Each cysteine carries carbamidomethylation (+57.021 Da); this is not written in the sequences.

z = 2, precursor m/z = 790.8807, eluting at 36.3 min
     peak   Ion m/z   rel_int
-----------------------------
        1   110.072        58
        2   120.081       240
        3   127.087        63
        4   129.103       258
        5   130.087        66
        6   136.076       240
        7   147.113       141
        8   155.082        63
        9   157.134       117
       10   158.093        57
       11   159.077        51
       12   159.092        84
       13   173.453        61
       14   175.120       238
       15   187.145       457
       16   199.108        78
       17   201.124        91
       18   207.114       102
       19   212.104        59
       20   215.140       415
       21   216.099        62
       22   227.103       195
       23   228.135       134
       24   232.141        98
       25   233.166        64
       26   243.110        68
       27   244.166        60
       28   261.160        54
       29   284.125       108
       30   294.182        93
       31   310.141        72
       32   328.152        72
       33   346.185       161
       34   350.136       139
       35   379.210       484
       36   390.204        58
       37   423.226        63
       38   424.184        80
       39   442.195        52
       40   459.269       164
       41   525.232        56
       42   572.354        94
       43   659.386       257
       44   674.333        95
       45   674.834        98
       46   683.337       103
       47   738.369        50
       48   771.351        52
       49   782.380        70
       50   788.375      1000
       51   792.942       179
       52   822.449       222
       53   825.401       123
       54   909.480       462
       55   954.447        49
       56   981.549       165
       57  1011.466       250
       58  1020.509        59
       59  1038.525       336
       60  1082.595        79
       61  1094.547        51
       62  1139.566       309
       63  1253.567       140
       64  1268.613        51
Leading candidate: TGGPETESYSLLNGR, 99%
Molecular formula: C66H105N19O26
Calculated monoisotopic mass: 1579.7478 Da
Share of listed intensity explained: 38%
Bonds covered: 13 of 14
Residues whose order the peaks leave open: T1-G2
Identified fragments:
ion	m/z
Imm-Y	136.076
y1-NH3	158.093
b2	159.077
y1	175.120
int(GGP)	212.104
b3	216.099
y2	232.141
int(GPE)	284.125
int(PET-H2O)	310.141
int(PET)	328.152
y3	346.185
b5-H2O	424.184
b5	442.195
y4	459.269
b6-H2O	525.232
y5	572.354
y6	659.386
y12-H2O 2+	674.333
y12-H2O 2+ iso1	674.834
y12 2+	683.337
y7	822.449
y8	909.480
y9-H2O	1020.509
y9	1038.525
y10	1139.566
y11	1268.613

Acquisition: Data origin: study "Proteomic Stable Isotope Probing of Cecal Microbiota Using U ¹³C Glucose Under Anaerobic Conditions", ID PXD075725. Conditions of this sample: organism: mouse cecal microbiota; treatment: 100% U-13C glucose labelling; medium: deoxygenated M9 medium with 0.3 g/L sodium thioglycolate; setting: anaerobic incubation. Protein cleavage by trypsin. The peptide ions were fragmented by HCD; the mass spectrometer was Orbitrap Fusion Lumos.